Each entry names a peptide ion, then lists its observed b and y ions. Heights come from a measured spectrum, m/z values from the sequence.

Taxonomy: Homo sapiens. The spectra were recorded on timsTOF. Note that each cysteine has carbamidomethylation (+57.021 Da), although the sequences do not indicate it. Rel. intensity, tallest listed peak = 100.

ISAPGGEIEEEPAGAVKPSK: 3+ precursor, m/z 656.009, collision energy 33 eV
(331.198 : 90) = y3
(369.213 : 40) = b4
(426.235 : 34) = b5
(427.758 : 100) = y9(2+)
(459.293 : 30) = y4
(556.801 : 71) = y11(2+)
(558.361 : 75) = y5
(612.299 : 26) = b7
(629.398 : 65) = y6
(686.420 : 35) = y7
(725.383 : 31) = b8
(757.457 : 56) = y8
(799.407 : 31) = y16(2+)
(847.933 : 53) = y17(2+)
(854.425 : 30) = b9
(854.509 : 67) = y9
(883.452 : 70) = y18(2+)
(926.968 : 48) = y19(2+)
(983.468 : 33) = b10
(983.552 : 20) = y10
(1112.511 : 32) = b11
(1112.595 : 45) = y11
(1241.637 : 43) = y12
(1354.721 : 23) = y13

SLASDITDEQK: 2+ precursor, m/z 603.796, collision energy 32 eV
(359.193 : 38) = b4
(519.241 : 99) = y4
(587.304 : 72) = b6
(620.289 : 77) = y5
(733.373 : 80) = y6
(848.400 : 47) = y7
(935.432 : 100) = y8
(1006.469 : 74) = y9

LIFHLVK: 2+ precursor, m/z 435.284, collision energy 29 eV
(246.181 : 36) = y2
(359.265 : 42) = y3
(496.324 : 55) = y4
(511.303 : 40) = b4
(624.387 : 40) = b5
(643.393 : 100) = y5
(723.455 : 21) = b6
(756.477 : 52) = y6